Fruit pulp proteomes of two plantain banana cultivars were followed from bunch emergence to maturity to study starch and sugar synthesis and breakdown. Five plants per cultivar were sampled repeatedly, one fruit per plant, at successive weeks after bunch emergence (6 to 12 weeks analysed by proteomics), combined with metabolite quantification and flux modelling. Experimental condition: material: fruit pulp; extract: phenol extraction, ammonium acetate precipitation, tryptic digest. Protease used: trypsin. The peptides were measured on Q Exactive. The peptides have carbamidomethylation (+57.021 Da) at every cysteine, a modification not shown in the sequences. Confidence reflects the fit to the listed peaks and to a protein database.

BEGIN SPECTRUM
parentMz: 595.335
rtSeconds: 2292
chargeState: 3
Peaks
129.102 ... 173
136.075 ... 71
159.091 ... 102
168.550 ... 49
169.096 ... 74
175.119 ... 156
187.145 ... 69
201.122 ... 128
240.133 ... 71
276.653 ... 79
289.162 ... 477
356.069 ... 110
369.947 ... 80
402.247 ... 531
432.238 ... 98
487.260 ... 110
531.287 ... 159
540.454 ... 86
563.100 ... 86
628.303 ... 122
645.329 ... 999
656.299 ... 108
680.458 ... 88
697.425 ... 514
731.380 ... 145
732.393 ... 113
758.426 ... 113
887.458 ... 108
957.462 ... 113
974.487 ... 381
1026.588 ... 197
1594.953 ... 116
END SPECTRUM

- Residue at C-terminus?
  Residue: arginine (R).

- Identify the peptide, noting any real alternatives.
  1) KLSPASLLSELNEIGGR [99%]

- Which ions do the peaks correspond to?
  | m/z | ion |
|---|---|
| 645.329 | y(6) |
| 402.247 | y(4) |
| 697.425 | b(7) |
| 289.162 | y(3) |
| 974.487 | y(9) |
| 1026.588 | b(10) |
| 531.287 | y(5) |
| 175.119 | y(1) |
| 201.122 | internal LS |
| 628.303 | y(6)-NH3 |
| 957.462 | y(9)-NH3 |
| 758.426 | y(7) |
| 887.458 | y(8) |
| 169.096 | internal PA |